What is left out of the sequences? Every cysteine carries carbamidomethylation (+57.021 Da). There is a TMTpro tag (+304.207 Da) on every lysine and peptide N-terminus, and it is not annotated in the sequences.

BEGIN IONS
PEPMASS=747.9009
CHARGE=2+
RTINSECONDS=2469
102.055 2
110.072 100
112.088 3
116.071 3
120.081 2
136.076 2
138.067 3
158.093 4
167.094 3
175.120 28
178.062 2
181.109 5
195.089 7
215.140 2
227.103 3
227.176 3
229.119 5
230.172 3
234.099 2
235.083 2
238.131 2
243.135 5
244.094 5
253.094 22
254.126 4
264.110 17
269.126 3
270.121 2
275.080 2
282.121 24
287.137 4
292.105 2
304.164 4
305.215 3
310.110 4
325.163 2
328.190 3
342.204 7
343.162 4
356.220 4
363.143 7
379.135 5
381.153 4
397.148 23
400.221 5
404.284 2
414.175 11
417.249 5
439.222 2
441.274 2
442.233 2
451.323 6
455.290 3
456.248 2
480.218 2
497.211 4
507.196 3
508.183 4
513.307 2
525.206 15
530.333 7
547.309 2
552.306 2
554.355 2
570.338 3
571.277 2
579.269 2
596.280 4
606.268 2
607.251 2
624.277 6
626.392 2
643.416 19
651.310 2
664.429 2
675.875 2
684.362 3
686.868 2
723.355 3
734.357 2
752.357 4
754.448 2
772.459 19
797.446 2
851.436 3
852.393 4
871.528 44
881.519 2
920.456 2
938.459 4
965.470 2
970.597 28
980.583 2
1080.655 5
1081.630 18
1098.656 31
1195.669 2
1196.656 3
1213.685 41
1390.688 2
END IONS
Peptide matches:
  QPLSSNM(ox)IER (fairly confident)
PTMs: oxidation on M7; Formula: C56[13C]7H108N16[15N]2O21S; Monoisotopic mass: 1493.7833 Da; Intensity explained: 13%; Bonds covered: 5 of 9; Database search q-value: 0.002; Source protein: DNA polymerase epsilon subunit 2 (Pole2, O54956); Protein positions: 55-64; Neutral mass: 1493.787 Da
Peak labels:
102.055 imm. E
112.088 imm. R-NH3
158.093 y1-NH3
175.120 y1
287.137 y2-NH3
304.164 y2
305.215 cleaved tag
400.221 y3-NH3
417.249 y3
513.307 b2-NH3
530.333 b2
626.392 b3-NH3
643.416 b3
852.393 y7
965.470 y8

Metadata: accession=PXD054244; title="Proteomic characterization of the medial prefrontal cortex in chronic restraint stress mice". The sample is from Mus musculus. Sample conditions: material: medial prefrontal cortex. The peptides result from digestion with trypsin. The mass spectrometer was Orbitrap Fusion Lumos.